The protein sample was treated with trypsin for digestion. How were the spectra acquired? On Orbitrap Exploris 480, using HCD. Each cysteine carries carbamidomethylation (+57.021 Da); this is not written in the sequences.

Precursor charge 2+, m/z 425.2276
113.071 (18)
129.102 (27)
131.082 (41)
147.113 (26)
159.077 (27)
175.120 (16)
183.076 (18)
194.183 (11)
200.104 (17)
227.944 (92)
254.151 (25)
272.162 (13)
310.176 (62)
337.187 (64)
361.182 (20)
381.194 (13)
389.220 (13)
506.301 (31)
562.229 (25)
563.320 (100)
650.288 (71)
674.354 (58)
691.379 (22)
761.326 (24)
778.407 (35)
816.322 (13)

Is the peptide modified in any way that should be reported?
Negative.

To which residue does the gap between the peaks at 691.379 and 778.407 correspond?
For a gap of 87.028, the match is serine (S), with residue mass 87.032.

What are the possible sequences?
ASQGPVYK
P(correct): 0.99

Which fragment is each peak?
129.102  y1-H2O
131.082  a2
147.113  y1
159.077  b2
254.151  GPV internal
310.176  y2
381.194  y7-NH3++
506.301  y4
563.320  y5
674.354  y6-NH3
691.379  y6
778.407  y7

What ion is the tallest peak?
The peak at m/z 563.320 comes from y5, that is, the last 5 residues (GPVYK), charge 1+.

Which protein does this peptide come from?
Calcium-regulated heat stable protein 1 (Carhsp1, Q9CR86, Mus musculus), residues 58 to 65 (other genes whose proteins hold it: 1).

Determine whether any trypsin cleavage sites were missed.
No, none.